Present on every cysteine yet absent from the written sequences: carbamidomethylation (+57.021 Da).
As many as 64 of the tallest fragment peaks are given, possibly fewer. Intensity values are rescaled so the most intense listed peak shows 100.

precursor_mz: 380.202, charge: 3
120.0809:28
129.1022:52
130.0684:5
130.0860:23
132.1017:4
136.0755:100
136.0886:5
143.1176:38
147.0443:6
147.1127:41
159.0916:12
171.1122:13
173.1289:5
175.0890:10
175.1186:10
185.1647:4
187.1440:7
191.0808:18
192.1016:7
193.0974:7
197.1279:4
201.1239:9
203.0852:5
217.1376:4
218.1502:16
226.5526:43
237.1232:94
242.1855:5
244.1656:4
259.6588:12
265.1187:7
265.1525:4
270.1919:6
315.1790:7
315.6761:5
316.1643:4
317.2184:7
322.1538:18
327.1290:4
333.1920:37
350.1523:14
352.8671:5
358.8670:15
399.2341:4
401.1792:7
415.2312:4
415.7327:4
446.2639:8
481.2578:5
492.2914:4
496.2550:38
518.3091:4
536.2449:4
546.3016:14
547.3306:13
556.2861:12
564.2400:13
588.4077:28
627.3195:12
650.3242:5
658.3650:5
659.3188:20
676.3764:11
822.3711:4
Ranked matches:
#1 IREFM[+15.9949]EVAK | 0.99
Formula: C50H83N13O15S | From protein: Phosphoesterase (Ferpe_0607, H9UB44) | Location: 29-37 | Observed mass: 1137.584 Da | Residues the ladder does not order: I1-R2
Fragment annotation:
120.0809:28 (imm(F))
129.1022:52 (y1-H2O)
130.0684:5 (unassigned)
130.0860:23 (y1-NH3)
132.1017:4 (unassigned)
136.0755:100 (unassigned)
136.0886:5 (unassigned)
143.1176:38 (unassigned)
147.0443:6 (unassigned)
147.1127:41 (y1)
159.0916:12 (unassigned)
171.1122:13 (unassigned)
173.1289:5 (unassigned)
175.0890:10 (unassigned)
175.1186:10 (unassigned)
185.1647:4 (unassigned)
187.1440:7 (unassigned)
191.0808:18 (unassigned)
192.1016:7 (unassigned)
193.0974:7 (unassigned)
197.1279:4 (unassigned)
201.1239:9 (y2-NH3)
203.0852:5 (unassigned)
217.1376:4 (unassigned)
218.1502:16 (y2)
226.5526:43 (unassigned)
237.1232:94 (unassigned)
242.1855:5 (unassigned)
244.1656:4 (unassigned)
259.6588:12 (unassigned)
265.1187:7 (unassigned)
265.1525:4 (unassigned)
270.1919:6 (b2)
315.1790:7 (unassigned)
315.6761:5 (unassigned)
316.1643:4 (unassigned)
317.2184:7 (y3)
322.1538:18 (unassigned)
327.1290:4 (unassigned)
333.1920:37 (unassigned)
350.1523:14 (unassigned)
352.8671:5 (unassigned)
358.8670:15 (precursor-CH4SO^3)
399.2341:4 (b3)
401.1792:7 (unassigned)
415.2312:4 (unassigned)
415.7327:4 (unassigned)
446.2639:8 (y4)
481.2578:5 (unassigned)
492.2914:4 (unassigned)
496.2550:38 (unassigned)
518.3091:4 (a4)
536.2449:4 (unassigned)
546.3016:14 (b4)
547.3306:13 (unassigned)
556.2861:12 (unassigned)
564.2400:13 (unassigned)
588.4077:28 (unassigned)
627.3195:12 (unassigned)
650.3242:5 (unassigned)
658.3650:5 (unassigned)
659.3188:20 (unassigned)
676.3764:11 (unassigned)
822.3711:4 (b6)

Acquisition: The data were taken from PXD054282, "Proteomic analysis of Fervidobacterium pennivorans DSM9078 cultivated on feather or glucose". organism=Fervidobacterium pennivorans DSM 9078. The sample: strain: DSM 9078; genome: CP003260. Cleaved with trypsin. Note that the instrument was Orbitrap Exploris 480.